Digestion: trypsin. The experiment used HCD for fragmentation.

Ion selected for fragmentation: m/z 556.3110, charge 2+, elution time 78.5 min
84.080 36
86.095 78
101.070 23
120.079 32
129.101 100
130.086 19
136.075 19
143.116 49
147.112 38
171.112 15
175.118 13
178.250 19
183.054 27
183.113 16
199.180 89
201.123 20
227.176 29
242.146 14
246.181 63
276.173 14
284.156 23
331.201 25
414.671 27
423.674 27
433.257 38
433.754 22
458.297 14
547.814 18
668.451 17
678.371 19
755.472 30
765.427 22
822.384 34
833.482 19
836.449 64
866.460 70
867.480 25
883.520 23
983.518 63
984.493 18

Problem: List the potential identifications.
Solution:
#1 KFASFGIDVK: 0.99

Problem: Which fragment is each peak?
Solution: y1 147.112, y2 246.181, y6 678.371, y7 765.427, y8 836.449, y9 983.518, b2 276.173, y1-18 129.101, y1-17 130.086, imm K-17 84.080, imm L/I 86.095, imm F 120.079

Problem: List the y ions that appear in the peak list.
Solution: y1, y2, y6, y7, y8 and y9.